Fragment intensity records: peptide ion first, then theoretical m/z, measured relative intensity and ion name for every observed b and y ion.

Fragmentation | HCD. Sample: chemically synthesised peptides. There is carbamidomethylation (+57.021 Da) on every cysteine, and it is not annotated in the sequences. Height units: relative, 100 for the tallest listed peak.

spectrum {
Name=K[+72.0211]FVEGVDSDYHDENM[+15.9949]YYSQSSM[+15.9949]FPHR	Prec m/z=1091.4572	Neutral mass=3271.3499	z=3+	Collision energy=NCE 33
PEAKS
mz[175.119] = 100 y1;
mz[312.178] = 45 y2;
mz[847.420] = 36 b7
}

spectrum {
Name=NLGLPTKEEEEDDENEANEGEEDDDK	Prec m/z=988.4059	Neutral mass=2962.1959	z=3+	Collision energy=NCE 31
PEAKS
mz[147.113] = 23 y1;
mz[228.134] = 100 b2;
mz[262.140] = 15 y2;
mz[285.156] = 96 b3;
mz[377.167] = 12 y3;
mz[398.240] = 25 b4;
mz[404.154] = 2 y7^2;
mz[492.194] = 2 y4;
mz[621.236] = 8 y5;
mz[750.279] = 3 y6;
mz[800.355] = 7 b14^2;
mz[807.300] = 36 y7;
mz[921.897] = 4 b16^2;
mz[936.343] = 14 y8;
mz[957.416] = 5 b17^2;
mz[1050.386] = 36 y9;
mz[1078.959] = 2 b19^2;
mz[1121.423] = 41 y10;
mz[1250.465] = 5 y11;
mz[1355.633] = 2 b12;
mz[1364.508] = 8 y12
}

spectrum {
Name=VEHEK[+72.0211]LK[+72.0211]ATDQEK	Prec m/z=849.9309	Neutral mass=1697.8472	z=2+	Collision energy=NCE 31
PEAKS
mz[147.113] = 20 y1;
mz[229.118] = 4 b2;
mz[276.155] = 11 y2;
mz[366.177] = 31 b3;
mz[404.214] = 24 y3;
mz[495.220] = 19 b4;
mz[504.772] = 5 b7^2;
mz[519.241] = 17 y4;
mz[540.290] = 1 b8^2;
mz[590.814] = 3 b9^2;
mz[602.825] = 1 y9^2;
mz[620.289] = 16 y5;
mz[648.328] = 2 b10^2;
mz[667.346] = 3 y10^2;
mz[691.326] = 38 y6;
mz[695.336] = 27 b5;
mz[712.357] = 1 b11^2;
mz[735.875] = 100 y11^2;
mz[776.878] = 2 b12^2;
mz[800.397] = 14 y12^2;
mz[808.420] = 30 b6;
mz[891.442] = 36 y7;
mz[1004.526] = 30 y8;
mz[1008.536] = 24 b7;
mz[1079.573] = 14 b8;
mz[1180.621] = 4 b9;
mz[1204.642] = 22 y9;
mz[1295.648] = 8 b10;
mz[1333.685] = 20 y10;
mz[1423.706] = 1 b11;
mz[1470.743] = 5 y11;
mz[1552.749] = 3 b12;
mz[1599.786] = 1 y12
}

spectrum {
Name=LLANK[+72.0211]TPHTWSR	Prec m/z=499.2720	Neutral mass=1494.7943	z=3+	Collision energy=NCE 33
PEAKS
mz[175.119] = 17 y1;
mz[227.175] = 18 b2;
mz[262.151] = 5 y2;
mz[343.672] = 5 y5^2;
mz[392.198] = 13 y6^2;
mz[412.255] = 6 b4;
mz[442.722] = 3 y7^2;
mz[448.230] = 7 y3;
mz[542.780] = 7 y8^2;
mz[549.278] = 17 y4;
mz[599.802] = 7 y9^2;
mz[635.320] = 14 y10^2;
mz[686.337] = 8 y5;
mz[691.862] = 4 y11^2;
mz[783.390] = 100 y6;
mz[884.437] = 29 y7;
mz[1084.553] = 10 y8
}

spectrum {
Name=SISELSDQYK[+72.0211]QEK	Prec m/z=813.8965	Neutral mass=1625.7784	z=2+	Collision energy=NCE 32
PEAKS
mz[147.113] = 64 y1;
mz[201.123] = 92 b2;
mz[276.155] = 13 y2;
mz[288.155] = 62 b3;
mz[404.214] = 33 y3;
mz[417.198] = 31 b4;
mz[530.282] = 19 b5;
mz[549.259] = 10 y8^2;
mz[604.330] = 81 y4;
mz[605.801] = 9 y9^2;
mz[617.314] = 8 b6;
mz[732.341] = 2 b7;
mz[860.400] = 3 b8;
mz[895.452] = 35 y6;
mz[1010.479] = 70 y7;
mz[1023.463] = 5 b9;
mz[1097.511] = 100 y8;
mz[1210.595] = 30 y9;
mz[1339.638] = 17 y10;
mz[1426.670] = 20 y11
}

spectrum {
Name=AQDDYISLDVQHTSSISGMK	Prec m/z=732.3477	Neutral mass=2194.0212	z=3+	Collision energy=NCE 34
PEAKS
mz[147.113] = 69 y1;
mz[200.103] = 100 b2;
mz[278.153] = 23 y2;
mz[315.130] = 26 b3;
mz[335.175] = 17 y3;
mz[422.207] = 41 y4;
mz[430.157] = 19 b4;
mz[474.234] = 21 y9^2;
mz[538.264] = 19 y10^2;
mz[622.323] = 16 y6;
mz[645.311] = 31 y12^2;
mz[701.853] = 28 y13^2;
mz[709.355] = 31 y7;
mz[745.369] = 73 y14^2;
mz[801.911] = 33 y15^2;
mz[810.403] = 80 y8;
mz[883.443] = 31 y16^2;
mz[947.461] = 95 y9;
mz[998.470] = 30 y18^2;
mz[1075.520] = 49 y10;
mz[1174.589] = 35 y11;
mz[1289.615] = 64 y12;
mz[1402.699] = 24 y13;
mz[1489.732] = 50 y14
}

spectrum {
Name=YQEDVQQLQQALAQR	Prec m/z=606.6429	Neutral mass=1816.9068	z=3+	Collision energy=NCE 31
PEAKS
mz[175.119] = 38 y1;
mz[292.129] = 45 b2;
mz[303.178] = 42 y2;
mz[343.701] = 1 y6^2;
mz[374.215] = 61 y3;
mz[421.172] = 12 b3;
mz[464.272] = 2 y8^2;
mz[487.299] = 59 y4;
mz[536.199] = 25 b4;
mz[558.336] = 73 y5;
mz[635.267] = 45 b5;
mz[641.865] = 1 y11^2;
mz[686.394] = 100 y6;
mz[763.326] = 19 b6;
mz[814.453] = 82 y7;
mz[891.384] = 29 b7;
mz[927.537] = 18 y8;
mz[1004.468] = 6 b8;
mz[1055.596] = 5 y9;
mz[1132.527] = 3 b9;
mz[1331.623] = 1 b11;
mz[1397.750] = 1 y12
}

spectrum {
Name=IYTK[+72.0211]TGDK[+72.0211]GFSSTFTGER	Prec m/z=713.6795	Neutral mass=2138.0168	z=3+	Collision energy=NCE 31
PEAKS
mz[175.119] = 100 y1;
mz[181.095] = 2 y3^2;
mz[277.155] = 25 b2;
mz[304.162] = 31 y2;
mz[305.153] = 9 y5^2;
mz[361.183] = 16 y3;
mz[399.193] = 6 y7^2;
mz[426.211] = 5 b7^2;
mz[442.709] = 3 y8^2;
mz[462.231] = 27 y4;
mz[516.243] = 6 y9^2;
mz[526.269] = 8 b8^2;
mz[554.780] = 3 b9^2;
mz[578.318] = 2 b4;
mz[609.299] = 47 y5;
mz[628.314] = 1 b10^2;
mz[679.366] = 10 b5;
mz[702.326] = 1 y12^2;
mz[710.347] = 25 y6;
mz[736.388] = 1 b6;
mz[781.360] = 14 y14^2;
mz[797.379] = 37 y7;
mz[851.415] = 7 b7;
mz[1031.479] = 16 y9;
mz[1051.531] = 3 b8;
mz[1088.501] = 22 y10;
mz[1108.552] = 6 b9;
mz[1460.665] = 2 y13
}

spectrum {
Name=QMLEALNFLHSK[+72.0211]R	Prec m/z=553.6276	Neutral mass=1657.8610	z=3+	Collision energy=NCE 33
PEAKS
mz[175.119] = 13 y1;
mz[260.106] = 6 b2;
mz[300.167] = 23 y4^2;
mz[356.709] = 7 y5^2;
mz[373.190] = 4 b3;
mz[375.235] = 7 y2;
mz[430.243] = 9 y6^2;
mz[462.267] = 45 y3;
mz[487.264] = 21 y7^2;
mz[543.806] = 17 y8^2;
mz[579.325] = 33 y9^2;
mz[599.326] = 100 y4;
mz[643.846] = 20 y10^2;
mz[700.388] = 13 y11^2;
mz[712.410] = 48 y5;
mz[765.909] = 1 y12^2;
mz[859.478] = 27 y6;
mz[973.521] = 39 y7;
mz[1086.605] = 8 y8;
mz[1157.643] = 8 y9;
mz[1286.685] = 3 y10
}

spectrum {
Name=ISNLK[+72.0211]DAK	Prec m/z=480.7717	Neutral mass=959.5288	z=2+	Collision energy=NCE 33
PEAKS
mz[147.113] = 7 y1;
mz[201.123] = 14 b2;
mz[218.150] = 20 y2;
mz[315.166] = 14 b3;
mz[333.177] = 21 y3;
mz[424.230] = 1 y7^2;
mz[428.250] = 6 b4;
mz[533.293] = 32 y4;
mz[646.377] = 18 y5;
mz[743.393] = 7 b6;
mz[760.420] = 38 y6;
mz[847.452] = 100 y7
}

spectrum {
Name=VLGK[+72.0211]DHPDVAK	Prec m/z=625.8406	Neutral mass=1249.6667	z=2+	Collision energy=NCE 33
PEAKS
mz[147.113] = 35 y1;
mz[213.160] = 23 b2;
mz[218.150] = 21 y2;
mz[270.181] = 4 b3;
mz[317.218] = 17 y3;
mz[391.196] = 3 y7^2;
mz[432.245] = 5 y4;
mz[467.735] = 2 b8^2;
mz[470.297] = 2 b4;
mz[491.254] = 5 y8^2;
mz[519.764] = 49 y9^2;
mz[529.298] = 46 y5;
mz[576.306] = 37 y10^2;
mz[585.324] = 3 b5;
mz[666.357] = 24 y6;
mz[722.383] = 13 b6;
mz[781.384] = 26 y7;
mz[934.463] = 20 b8;
mz[981.500] = 6 y8;
mz[1033.531] = 13 b9;
mz[1038.521] = 100 y9;
mz[1104.568] = 14 b10;
mz[1151.605] = 14 y10
}

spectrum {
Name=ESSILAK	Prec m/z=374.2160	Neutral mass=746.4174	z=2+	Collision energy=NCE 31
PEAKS
mz[147.113] = 62 y1;
mz[217.082] = 4 b2;
mz[218.150] = 84 y2;
mz[222.663] = 2 y4^2;
mz[266.179] = 4 y5^2;
mz[304.114] = 1 b3;
mz[309.695] = 3 y6^2;
mz[331.234] = 100 y3;
mz[417.198] = 1 b4;
mz[444.318] = 19 y4;
mz[531.350] = 32 y5;
mz[618.382] = 9 y6
}

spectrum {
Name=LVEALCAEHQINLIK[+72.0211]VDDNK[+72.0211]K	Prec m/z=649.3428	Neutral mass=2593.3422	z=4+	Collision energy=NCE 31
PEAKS
mz[147.113] = 75 y1;
mz[213.160] = 55 b2;
mz[288.653] = 3 y4^2;
mz[342.202] = 26 b3;
mz[347.229] = 30 y2;
mz[413.239] = 31 b4;
mz[461.272] = 9 y3;
mz[495.759] = 8 y7^2;
mz[526.324] = 11 b5;
mz[576.299] = 100 y4;
mz[613.327] = 4 y14^3;
mz[632.821] = 22 b11^2;
mz[691.326] = 69 y5;
mz[790.394] = 55 y6;
mz[886.434] = 3 b8;
mz[902.985] = 7 b15^2;
mz[990.510] = 78 y7;
mz[1091.562] = 8 y17^2;
mz[1330.721] = 5 y10;
mz[2019.058] = 3 b17
}

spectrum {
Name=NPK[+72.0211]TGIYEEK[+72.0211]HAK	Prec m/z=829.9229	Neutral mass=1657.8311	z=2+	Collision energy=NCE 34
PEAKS
mz[147.113] = 4 y1;
mz[212.103] = 8 b2;
mz[218.150] = 8 y2;
mz[355.209] = 33 y3;
mz[412.219] = 42 b3;
mz[513.267] = 8 b4;
mz[555.325] = 19 y4;
mz[570.288] = 6 b5;
mz[652.822] = 30 b10^2;
mz[683.372] = 6 b6;
mz[684.367] = 17 y5;
mz[772.901] = 38 y12^2;
mz[813.410] = 38 y6;
mz[976.473] = 62 y7;
mz[1089.557] = 15 y8;
mz[1146.579] = 75 y9;
mz[1247.627] = 100 y10;
mz[1304.637] = 12 b10;
mz[1447.743] = 15 y11
}